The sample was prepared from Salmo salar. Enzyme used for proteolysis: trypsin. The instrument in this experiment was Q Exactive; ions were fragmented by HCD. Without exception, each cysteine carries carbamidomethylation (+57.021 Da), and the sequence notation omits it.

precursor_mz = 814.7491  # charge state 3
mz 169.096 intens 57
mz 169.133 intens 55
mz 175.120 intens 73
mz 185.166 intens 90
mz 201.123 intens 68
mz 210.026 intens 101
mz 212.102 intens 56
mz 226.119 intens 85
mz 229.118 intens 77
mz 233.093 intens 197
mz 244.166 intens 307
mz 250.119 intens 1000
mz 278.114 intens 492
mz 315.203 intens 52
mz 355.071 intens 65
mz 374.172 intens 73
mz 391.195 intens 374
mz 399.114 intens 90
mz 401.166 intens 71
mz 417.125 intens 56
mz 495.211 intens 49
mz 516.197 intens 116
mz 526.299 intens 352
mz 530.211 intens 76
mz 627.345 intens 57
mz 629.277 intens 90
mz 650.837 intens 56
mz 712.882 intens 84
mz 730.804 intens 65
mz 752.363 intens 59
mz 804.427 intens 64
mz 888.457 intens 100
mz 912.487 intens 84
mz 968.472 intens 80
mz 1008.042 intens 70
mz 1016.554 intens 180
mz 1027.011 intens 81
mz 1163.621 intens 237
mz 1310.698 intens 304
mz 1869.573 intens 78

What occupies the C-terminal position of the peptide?
It is lysine (K).

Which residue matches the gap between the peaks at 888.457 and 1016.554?
The interval measures 128.097 and matches lysine (K), residue mass 128.095.

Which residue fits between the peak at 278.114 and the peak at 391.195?
A gap of 113.081 fits leucine or isoleucine (L/I), residue mass 113.084.

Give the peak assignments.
[(244.166, "y2+"), (315.203, "y3+"), (526.299, "y5+"), (627.345, "y6+"), (888.457, "y8+"), (1016.554, "y9+"), (1163.621, "y10+"), (1310.698, "y11+"), (278.114, "b2+"), (391.195, "b3+"), (968.472, "y17-NH3++"), (374.172, "b3-NH3+"), (250.119, "a2+"), (169.096, "int(AP)"), (201.123, "int(VE-CO)"), (212.102, "int(PN)"), (229.118, "int(VE)"), (401.166, "int(VEDG)"), (417.125, "int(EDGD)")]

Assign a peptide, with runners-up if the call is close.
1) NYIVEDGDIIFFKFNTPNAPK, 0.99